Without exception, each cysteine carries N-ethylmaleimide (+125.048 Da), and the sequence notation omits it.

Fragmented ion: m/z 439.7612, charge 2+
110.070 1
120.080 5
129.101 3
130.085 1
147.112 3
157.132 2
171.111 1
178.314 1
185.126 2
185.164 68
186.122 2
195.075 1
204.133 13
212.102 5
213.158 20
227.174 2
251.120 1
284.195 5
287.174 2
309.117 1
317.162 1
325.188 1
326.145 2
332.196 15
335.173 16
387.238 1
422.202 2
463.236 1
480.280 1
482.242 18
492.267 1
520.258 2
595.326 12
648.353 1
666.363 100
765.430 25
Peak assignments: 147.112 is y1 +K, 204.133 is y2 +G, 335.173 is y3 +M, 482.242 is y4 +F, 595.326 is y5 +L, 666.363 is y6 +A, 765.430 is y7 +V, 213.158 is b2 +IV, 284.195 is b3 +A, 129.101 is y1-H2O, 130.085 is y1-NH3, 186.122 is y2-H2O, 317.162 is y3-H2O, 185.164 is a2, 157.132 is AL-CO internal, 171.111 is VA internal, 185.126 is AL internal, 332.196 is ALF internal, 463.236 is ALFM internal, 120.080 is immonium F
Rank 1: IVALFMGK, high
Chemical formula: C42H71N9O9S
Calculated monoisotopic mass: 877.5095 Da
Precursor mass error: -1.9 ppm
Neutral mass: 877.508 Da
Cleavage: one end was not made by the enzyme
Order not fixed by the main ion series: none

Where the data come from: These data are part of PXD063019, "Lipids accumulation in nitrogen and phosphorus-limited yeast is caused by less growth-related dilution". Organisms in this study: Yarrowia lipolytica and Rhodotorula toruloides. Recorded for this sample: strain: IFO0880; material: cells; method: label-free data-dependent acquisition, Orbitrap Fusion Lumos. Peptides were generated by digestion with trypsin. Fragmentation = HCD.